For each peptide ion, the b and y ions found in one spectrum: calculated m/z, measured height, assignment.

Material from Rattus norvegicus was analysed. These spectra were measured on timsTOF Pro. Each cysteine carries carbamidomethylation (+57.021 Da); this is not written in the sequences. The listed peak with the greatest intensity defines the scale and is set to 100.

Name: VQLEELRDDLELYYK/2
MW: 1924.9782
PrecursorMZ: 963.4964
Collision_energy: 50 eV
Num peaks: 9
310.176 89 y2
341.218 100 b3
470.261 45 b4
586.324 50 y4
715.366 58 y5
828.450 38 y6
1098.543 35 b9
1211.627 8 b10
1340.669 23 b11

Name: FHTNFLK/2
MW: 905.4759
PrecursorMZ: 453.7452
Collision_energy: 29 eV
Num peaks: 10
260.197 35 y2
285.135 31 b2
386.182 61 b3
407.265 39 y3
500.225 48 b4
521.308 45 y4
622.356 100 y5
647.294 74 b5
759.415 32 y6
760.378 27 b6

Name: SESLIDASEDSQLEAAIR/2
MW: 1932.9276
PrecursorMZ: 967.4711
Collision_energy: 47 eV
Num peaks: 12
304.114 63 b3
417.198 77 b4
430.277 58 y4
645.309 67 b6
716.346 64 b7
800.462 85 y7
803.378 85 b8
1002.521 89 y9
1131.564 64 y10
1218.596 100 y11
1289.633 32 y12
1404.660 62 y13

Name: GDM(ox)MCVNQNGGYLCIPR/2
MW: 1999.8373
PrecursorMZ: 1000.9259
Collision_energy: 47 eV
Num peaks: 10
385.256 63 y3
545.286 85 y4
611.162 65 b5
658.370 76 y5
710.231 92 b6
821.434 91 y6
824.274 28 b7
878.455 60 y7
935.477 68 y8
952.332 100 b8

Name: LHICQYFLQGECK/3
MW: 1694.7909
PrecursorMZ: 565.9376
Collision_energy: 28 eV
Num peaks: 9
307.143 86 y2
408.197 98 b6++
436.186 99 y3
493.208 65 y4
621.266 67 y5
652.324 55 b5
734.350 64 y6
815.387 100 b6
962.455 75 b7

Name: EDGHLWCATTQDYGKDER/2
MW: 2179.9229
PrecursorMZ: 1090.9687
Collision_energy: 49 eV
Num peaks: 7
304.162 100 y2
552.241 72 b5
604.305 95 y5
767.368 63 y6
1010.454 94 y8
1212.549 78 y10
1283.586 72 y11

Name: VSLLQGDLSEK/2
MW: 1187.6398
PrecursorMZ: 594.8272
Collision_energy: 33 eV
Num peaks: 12
300.192 52 b3
413.276 56 b4
476.271 56 y4
541.334 32 b5
591.298 68 y5
598.356 53 b6
648.320 95 y6
713.383 40 b7
776.378 100 y7
826.467 11 b8
889.463 41 y8
1002.547 44 y9

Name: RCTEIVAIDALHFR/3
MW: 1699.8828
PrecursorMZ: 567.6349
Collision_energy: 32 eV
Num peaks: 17
286.669 47 y4++
322.187 43 y2
436.243 45 y7++
459.246 32 y3
471.761 33 y8++
547.229 38 b4
572.330 34 y4
643.367 12 y5
660.313 100 b5
758.394 22 y6
759.382 48 b6
830.419 58 b7
871.478 42 y7
942.516 27 y8
943.503 11 b8
1154.668 20 y10
1242.651 26 b11

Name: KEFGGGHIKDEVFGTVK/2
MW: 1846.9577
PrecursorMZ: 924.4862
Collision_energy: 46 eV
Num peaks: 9
404.250 98 y4
551.319 94 y5
650.387 46 y6
779.430 44 y7
894.457 57 y8
1022.552 77 y9
1069.542 14 b10
1135.636 100 y10
1590.828 12 y15

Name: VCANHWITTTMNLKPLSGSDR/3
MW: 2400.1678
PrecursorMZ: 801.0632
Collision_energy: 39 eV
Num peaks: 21
430.235 63 y8++
445.186 76 b4
521.231 50 y5
582.245 78 b5
592.779 100 b10++
634.315 37 y6
710.367 66 y13++
715.321 38 b12++
731.368 86 y7
760.891 81 y14++
768.325 43 b6
771.863 50 b13++
859.463 56 y8
881.409 22 b7
910.472 20 y16++
940.979 77 b16++
979.002 54 y17++
1083.504 10 b9
1086.590 29 y10
1217.631 32 y11
1318.678 26 y12

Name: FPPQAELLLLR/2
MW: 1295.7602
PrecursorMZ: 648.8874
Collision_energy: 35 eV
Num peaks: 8
401.287 53 y3
514.371 100 y4
670.320 37 b6
756.498 60 y6
827.535 43 y7
955.594 29 y8
1052.646 25 y9
1149.699 47 y10

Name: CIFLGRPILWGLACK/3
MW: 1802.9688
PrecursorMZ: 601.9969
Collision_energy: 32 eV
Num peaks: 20
246.136 13 y4++
274.122 23 b2
307.143 15 y2
378.181 28 y3
421.190 12 b3
491.265 13 y4
529.297 7 y9++
548.286 20 y5
635.858 36 y11++
692.400 34 y12++
713.905 22 b12++
734.365 21 y6
747.397 12 b6
765.934 100 y13++
822.476 18 y14++
847.449 9 y7
957.534 13 b8
960.534 11 y8
1057.586 15 y9
1070.618 14 b9

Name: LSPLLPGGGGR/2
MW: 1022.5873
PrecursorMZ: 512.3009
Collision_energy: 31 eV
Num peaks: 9
298.176 21 b3
403.205 26 y5
411.260 48 b4
500.258 100 y6
524.344 29 b5
613.342 61 y7
726.426 21 y8
823.478 35 y9
910.510 6 y10

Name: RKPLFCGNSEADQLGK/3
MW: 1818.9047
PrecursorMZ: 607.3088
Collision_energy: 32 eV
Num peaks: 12
495.340 69 b4
595.293 100 b10++
631.341 46 y6
642.409 80 b5
760.384 56 y7
768.362 83 y14++
802.439 31 b6
847.416 67 y8
961.458 43 y9
973.504 45 b8
1018.480 41 y10
1178.511 57 y11